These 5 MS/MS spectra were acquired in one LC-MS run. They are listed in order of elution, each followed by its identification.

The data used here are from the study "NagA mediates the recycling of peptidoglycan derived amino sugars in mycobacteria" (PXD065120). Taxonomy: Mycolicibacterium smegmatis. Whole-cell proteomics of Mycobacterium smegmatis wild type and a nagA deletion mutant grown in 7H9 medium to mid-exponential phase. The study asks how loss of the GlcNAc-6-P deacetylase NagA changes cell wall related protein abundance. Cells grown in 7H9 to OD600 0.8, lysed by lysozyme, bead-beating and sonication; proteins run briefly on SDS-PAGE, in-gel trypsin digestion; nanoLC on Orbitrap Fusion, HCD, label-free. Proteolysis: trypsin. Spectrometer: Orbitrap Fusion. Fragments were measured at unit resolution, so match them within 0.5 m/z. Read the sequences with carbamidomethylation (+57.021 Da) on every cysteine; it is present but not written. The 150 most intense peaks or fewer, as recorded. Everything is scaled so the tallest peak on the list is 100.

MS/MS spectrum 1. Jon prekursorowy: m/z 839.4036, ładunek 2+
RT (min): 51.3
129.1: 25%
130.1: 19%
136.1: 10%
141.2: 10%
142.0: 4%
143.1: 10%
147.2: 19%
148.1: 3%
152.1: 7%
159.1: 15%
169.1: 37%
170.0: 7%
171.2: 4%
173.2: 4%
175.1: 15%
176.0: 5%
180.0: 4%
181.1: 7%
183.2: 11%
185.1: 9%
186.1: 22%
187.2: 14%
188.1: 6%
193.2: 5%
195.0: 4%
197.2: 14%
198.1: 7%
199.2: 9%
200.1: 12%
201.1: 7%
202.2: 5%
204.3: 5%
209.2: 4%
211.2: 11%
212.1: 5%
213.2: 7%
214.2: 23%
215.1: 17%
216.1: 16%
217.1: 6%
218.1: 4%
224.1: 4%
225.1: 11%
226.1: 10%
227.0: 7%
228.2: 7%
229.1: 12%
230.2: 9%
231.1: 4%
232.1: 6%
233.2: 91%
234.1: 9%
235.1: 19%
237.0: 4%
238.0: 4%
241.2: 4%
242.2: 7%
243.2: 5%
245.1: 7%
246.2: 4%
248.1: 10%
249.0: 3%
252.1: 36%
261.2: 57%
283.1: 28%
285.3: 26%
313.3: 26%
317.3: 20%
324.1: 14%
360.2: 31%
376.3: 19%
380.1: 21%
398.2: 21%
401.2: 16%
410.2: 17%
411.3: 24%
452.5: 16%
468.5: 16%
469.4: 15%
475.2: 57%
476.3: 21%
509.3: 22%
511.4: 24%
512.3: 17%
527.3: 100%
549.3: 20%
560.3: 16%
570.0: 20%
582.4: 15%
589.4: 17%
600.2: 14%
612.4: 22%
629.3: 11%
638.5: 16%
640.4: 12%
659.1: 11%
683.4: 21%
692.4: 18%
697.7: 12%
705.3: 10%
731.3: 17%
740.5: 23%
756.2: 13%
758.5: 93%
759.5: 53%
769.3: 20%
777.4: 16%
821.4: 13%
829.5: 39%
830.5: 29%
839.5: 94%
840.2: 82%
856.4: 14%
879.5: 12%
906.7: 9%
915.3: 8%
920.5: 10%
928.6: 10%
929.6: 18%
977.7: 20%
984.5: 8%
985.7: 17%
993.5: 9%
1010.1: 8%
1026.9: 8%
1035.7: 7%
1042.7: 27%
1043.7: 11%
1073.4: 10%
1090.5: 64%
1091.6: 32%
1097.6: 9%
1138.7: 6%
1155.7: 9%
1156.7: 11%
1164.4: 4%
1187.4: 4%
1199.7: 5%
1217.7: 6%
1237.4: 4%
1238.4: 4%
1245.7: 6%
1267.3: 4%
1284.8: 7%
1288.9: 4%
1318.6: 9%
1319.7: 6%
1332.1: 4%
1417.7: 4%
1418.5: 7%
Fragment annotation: 147.2 [y1], 589.4 [y5], 777.4 [y7], 993.5 [y9], 1090.5 [y10], 129.1 [y1-H2O], 233.2 [a2], 560.3 [a5], 261.2 [y2 or b2], 360.2 [y3 or b3], 475.2 [y4 or b4], 1318.6 [y12 or b12], 1091.6 [y10 13C]
Top hit: M[Oxidation]IVDLPDTSTNDVNK (very strong)
Bonds covered: 5 of 14 | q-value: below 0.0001 | From protein: Oxppcycle protein OpcA (opcA, I7G8F6) | Neutral mass: 1676.793 Da

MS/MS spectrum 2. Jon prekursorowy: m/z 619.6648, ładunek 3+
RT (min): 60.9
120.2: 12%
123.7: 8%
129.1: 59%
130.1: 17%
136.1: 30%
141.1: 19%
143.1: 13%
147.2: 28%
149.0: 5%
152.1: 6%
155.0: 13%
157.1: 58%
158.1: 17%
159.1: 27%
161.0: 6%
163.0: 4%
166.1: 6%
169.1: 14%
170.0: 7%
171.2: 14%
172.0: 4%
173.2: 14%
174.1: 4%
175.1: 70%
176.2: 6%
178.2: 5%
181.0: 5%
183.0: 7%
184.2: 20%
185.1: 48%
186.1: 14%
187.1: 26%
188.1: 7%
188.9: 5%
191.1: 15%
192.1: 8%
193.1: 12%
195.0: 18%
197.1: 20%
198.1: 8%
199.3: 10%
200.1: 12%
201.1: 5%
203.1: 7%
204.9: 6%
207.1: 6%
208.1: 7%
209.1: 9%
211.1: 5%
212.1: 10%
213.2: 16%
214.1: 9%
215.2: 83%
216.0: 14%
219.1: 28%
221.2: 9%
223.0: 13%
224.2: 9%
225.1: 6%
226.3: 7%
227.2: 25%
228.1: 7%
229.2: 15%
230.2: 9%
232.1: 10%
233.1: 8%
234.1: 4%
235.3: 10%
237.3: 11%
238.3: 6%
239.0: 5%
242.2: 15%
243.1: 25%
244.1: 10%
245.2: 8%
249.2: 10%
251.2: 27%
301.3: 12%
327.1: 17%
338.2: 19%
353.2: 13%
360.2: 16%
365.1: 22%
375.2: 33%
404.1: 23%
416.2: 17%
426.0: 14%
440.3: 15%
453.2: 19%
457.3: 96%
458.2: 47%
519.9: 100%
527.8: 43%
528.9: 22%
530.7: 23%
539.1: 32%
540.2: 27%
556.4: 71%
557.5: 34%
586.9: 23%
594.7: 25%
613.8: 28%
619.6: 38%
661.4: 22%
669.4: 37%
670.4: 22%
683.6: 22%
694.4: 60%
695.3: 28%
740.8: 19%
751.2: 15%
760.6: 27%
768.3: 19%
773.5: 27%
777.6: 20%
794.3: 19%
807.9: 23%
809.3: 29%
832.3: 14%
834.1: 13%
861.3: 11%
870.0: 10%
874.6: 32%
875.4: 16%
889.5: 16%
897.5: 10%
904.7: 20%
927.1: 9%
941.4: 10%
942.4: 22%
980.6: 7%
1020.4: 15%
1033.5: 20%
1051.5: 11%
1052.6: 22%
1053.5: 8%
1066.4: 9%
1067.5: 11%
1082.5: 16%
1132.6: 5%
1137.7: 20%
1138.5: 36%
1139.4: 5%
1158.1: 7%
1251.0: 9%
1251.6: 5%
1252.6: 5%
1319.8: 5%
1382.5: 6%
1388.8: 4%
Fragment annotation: 175.1 [y1], 360.2 [y3], 457.3 [y4], 556.4 [y5], 669.4 [y6], 1137.7 [y10], 694.4 [y12++], 807.9 [y15++], 539.1 [y15+++], 243.1 [b2], 1051.5 [b10], 594.7 [b11++], 157.1 [y1-H2O], 440.3 [y4-NH3], 353.2 [b4-H2O], 215.2 [a2], 613.8 [p-H2O+++], 557.5 [y5 13C]
Top hit: ELAGVHLAMEHLVPANR (very strong)
Bonds covered: 9 of 16 | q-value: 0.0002 | From protein: Glutamate synthase, NADH/nadph, small subunit (MSMEG_3226, A0QXA2) | Neutral mass: 1855.973 Da

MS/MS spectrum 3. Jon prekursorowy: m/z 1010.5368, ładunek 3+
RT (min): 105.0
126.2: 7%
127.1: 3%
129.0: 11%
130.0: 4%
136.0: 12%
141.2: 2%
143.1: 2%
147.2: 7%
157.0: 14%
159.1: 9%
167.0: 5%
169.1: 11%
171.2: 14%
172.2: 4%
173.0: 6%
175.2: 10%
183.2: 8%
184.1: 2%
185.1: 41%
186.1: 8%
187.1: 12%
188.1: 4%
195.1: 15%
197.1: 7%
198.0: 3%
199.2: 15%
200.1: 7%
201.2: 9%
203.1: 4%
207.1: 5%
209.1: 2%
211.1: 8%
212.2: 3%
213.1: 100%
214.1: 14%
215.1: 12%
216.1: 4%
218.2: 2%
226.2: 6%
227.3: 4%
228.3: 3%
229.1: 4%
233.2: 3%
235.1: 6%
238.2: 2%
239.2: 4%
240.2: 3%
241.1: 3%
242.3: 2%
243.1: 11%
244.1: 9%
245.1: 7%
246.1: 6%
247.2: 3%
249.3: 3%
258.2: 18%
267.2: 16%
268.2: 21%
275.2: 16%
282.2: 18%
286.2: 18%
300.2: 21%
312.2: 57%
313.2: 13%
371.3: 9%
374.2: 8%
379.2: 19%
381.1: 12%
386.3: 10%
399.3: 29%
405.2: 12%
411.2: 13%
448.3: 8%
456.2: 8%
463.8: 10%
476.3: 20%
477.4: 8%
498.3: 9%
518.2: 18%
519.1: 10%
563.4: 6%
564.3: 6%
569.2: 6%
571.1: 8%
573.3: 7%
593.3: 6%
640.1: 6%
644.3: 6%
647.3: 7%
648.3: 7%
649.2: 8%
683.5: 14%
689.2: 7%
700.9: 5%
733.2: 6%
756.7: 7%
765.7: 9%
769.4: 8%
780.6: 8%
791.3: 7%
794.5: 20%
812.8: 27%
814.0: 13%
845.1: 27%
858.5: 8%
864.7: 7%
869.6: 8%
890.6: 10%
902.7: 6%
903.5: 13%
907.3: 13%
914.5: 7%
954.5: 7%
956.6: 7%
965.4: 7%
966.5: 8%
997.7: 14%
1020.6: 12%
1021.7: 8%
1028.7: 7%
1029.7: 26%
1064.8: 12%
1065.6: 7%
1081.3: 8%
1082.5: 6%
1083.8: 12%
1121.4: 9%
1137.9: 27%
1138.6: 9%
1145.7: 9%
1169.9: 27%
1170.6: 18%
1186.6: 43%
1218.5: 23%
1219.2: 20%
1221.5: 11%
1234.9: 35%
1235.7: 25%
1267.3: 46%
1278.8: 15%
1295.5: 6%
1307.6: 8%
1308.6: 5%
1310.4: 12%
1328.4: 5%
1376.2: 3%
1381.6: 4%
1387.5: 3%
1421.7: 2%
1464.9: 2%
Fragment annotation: 147.2 [y1], 275.2 [y2], 518.2 [y5], 647.3 [y6], 794.5 [y7], 907.3 [y8], 1020.6 [y9], 1295.5 [y11], 858.5 [y14++], 1064.8 [y18++], 1121.4 [y19++], 1169.9 [y20++], 1218.5 [y21++], 1310.4 [y23++], 213.1 [b2], 312.2 [b3], 411.2 [b4], 498.3 [b5], 902.7 [b9], 258.2 [y2-NH3], 195.1 [b2-H2O], 185.1 [a2], 159.1 [imm(W)], 1021.7 [y9 13C]
Top hit: VLVVSPPPLAPM[Oxidation]PHPWFQLIFEGGEQK (very strong)
Bonds covered: 17 of 26 | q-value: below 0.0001 | From protein: Lipolytic enzyme, G-D-S-L (MSMEG_6317, A0R5U7) | Neutral mass: 3028.589 Da

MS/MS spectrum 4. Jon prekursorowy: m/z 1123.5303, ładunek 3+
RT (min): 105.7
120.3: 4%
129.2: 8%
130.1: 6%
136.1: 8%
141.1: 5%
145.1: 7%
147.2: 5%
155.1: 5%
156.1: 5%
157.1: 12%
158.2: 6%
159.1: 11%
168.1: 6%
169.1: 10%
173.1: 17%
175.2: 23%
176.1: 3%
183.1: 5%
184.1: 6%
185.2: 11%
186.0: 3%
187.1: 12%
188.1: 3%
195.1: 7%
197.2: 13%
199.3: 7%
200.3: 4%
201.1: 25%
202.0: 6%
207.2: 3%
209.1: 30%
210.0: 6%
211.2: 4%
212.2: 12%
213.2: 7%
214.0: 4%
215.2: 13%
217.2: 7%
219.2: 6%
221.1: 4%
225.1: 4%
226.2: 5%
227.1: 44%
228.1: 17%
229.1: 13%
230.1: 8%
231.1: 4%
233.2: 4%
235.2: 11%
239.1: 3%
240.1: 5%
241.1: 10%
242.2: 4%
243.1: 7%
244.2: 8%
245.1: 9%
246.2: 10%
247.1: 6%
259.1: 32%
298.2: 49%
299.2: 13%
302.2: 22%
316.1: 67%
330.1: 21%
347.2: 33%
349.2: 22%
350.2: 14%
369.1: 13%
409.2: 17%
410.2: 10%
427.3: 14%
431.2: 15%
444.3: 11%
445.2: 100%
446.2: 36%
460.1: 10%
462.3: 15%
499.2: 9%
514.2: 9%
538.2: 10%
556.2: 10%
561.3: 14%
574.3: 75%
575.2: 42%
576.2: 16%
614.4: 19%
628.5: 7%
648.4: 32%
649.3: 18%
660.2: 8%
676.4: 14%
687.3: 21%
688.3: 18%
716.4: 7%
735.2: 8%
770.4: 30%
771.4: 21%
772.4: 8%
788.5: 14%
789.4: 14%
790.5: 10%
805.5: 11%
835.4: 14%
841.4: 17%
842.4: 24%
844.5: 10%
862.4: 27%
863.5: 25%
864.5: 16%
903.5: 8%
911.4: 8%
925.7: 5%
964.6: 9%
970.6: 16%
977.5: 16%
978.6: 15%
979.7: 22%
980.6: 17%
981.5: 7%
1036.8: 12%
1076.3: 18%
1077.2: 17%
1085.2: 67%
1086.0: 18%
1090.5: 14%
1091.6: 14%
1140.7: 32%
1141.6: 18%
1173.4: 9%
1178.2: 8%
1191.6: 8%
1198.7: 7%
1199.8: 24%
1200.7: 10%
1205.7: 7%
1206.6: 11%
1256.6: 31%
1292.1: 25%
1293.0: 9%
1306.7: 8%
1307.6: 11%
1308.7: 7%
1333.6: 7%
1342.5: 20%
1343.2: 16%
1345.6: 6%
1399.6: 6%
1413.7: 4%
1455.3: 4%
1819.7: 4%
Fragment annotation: 175.2 [y1], 246.2 [y2], 347.2 [y3], 462.3 [y4], 561.3 [y5], 648.4 [y6], 977.5 [y9], 1090.5 [y10], 1205.7 [y11], 1306.7 [y12], 1819.7 [y16], 245.1 [b2], 316.1 [b3], 445.2 [b4], 574.3 [b5], 687.3 [b6], 788.5 [b7], 157.1 [y1-H2O], 444.3 [y4-H2O], 844.5 [y8-H2O], 227.1 [b2-H2O], 298.2 [b3-H2O], 427.3 [b4-H2O], 556.2 [b5-H2O], 770.4 [b7-H2O], 841.4 [b8-H2O], 217.2 [a2], 862.4 [y8 or y15++], 159.1 [imm(W)], 446.2 [b4 13C]
Top hit: [Acetyl]-TTAEEITALTQPNHPDDWTDLDTLSVDTAR (very strong)
Bonds covered: 17 of 29 | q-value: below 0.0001 | From protein: Transketolase (tkt, A0QWY0) | Neutral mass: 3367.569 Da

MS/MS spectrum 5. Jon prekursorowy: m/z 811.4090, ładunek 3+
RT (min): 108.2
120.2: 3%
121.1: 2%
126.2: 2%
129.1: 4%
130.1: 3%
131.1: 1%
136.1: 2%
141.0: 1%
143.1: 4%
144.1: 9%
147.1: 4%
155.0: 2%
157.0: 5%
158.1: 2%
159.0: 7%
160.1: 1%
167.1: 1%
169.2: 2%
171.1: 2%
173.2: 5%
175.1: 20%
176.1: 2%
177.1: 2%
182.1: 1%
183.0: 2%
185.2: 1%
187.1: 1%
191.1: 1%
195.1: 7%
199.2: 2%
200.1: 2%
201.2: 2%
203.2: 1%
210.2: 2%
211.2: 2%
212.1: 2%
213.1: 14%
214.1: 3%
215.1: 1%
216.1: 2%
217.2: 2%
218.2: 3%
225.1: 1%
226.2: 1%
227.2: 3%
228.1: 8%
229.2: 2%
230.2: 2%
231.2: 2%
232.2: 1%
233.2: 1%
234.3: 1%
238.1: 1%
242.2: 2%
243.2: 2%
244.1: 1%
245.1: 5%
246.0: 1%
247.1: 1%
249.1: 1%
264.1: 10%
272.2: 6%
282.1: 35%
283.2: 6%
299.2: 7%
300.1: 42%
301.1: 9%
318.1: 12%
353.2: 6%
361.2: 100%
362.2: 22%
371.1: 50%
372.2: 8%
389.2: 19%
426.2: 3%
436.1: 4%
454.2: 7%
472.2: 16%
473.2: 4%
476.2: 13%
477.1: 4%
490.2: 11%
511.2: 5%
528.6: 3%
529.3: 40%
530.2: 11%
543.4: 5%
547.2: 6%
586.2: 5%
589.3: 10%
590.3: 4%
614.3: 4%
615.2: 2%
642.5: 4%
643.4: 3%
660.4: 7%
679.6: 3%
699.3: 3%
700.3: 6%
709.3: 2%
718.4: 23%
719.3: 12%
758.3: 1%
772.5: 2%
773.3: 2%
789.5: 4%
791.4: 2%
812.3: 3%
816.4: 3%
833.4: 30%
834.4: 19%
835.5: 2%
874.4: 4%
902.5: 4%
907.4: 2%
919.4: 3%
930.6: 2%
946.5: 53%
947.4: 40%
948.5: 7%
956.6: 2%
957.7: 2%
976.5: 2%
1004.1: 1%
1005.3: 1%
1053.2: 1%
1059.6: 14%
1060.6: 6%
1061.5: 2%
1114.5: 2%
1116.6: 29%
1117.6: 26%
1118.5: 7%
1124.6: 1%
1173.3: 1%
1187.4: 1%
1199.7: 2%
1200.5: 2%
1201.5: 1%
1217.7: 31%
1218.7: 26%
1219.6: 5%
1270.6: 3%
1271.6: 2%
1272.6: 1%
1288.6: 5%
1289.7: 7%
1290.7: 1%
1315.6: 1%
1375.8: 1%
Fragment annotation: 147.1 [y1], 816.4 [y8], 930.6 [y19++], 1116.6 [y22++], 201.2 [b2], 472.2 [b4], 129.1 [y1-H2O], 614.3 [y6-H2O], 454.2 [b4-H2O], 173.2 [a2], 1059.6 [y11 or b21++]
Top hit: TVRDTAAMLDVISGGEPSGPYAPK (strong)
Bonds covered: 5 of 23 | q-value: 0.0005 | From protein: amidase (MSMEG_6673, A0R6U3) | Neutral mass: 2431.205 Da